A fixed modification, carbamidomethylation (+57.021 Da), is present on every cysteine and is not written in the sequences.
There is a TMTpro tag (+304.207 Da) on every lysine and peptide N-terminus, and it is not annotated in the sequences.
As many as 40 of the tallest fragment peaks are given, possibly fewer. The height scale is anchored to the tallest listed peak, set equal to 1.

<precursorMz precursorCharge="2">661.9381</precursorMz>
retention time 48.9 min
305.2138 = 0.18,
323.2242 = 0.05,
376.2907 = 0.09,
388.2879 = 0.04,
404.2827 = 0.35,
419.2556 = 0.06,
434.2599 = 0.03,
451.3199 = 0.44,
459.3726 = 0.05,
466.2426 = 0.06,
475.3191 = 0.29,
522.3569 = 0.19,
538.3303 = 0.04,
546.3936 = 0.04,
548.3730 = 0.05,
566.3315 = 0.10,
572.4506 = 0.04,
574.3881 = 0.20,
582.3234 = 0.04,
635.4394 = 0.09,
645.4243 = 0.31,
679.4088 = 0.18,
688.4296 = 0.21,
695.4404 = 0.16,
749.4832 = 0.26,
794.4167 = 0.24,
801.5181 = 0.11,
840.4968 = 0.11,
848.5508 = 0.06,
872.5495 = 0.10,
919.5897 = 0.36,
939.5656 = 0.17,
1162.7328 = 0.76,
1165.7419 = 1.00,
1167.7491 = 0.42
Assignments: 305.2138 = intact tag | 376.2907 = a_1 | 404.2827 = b_1 | 451.3199 = y_1 | 475.3191 = b_2 | 522.3569 = y_2 | 546.3936 = a_3 | 574.3881 = b_3 | 635.4394 = y_3 | 688.4296 = b_4 | 749.4832 = y_4 | 801.5181 = b_5 | 848.5508 = y_5 | 872.5495 = b_6 | 919.5897 = y_6
Top candidate: VAVNLAK
How sure: 0.99
Modified residues: only the fixed ones
Theoretical neutral mass: 1321.8579 Da
Precursor mass error: +2.9 ppm
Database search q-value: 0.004
Taxon: Homo sapiens
Order taken from the database: none

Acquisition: Organism: Homo sapiens. The sample: run type: fraction series; extract: whole proteome (no phospho-enrichment); tmt channels: vehicle (DMSO) or ALK inhibitor (AL1), monoculture or coculture with fibroblasts, 4 replicates each; fraction: 23. The protein sample was treated with trypsin for digestion. Mass spectrometer used: Q Exactive.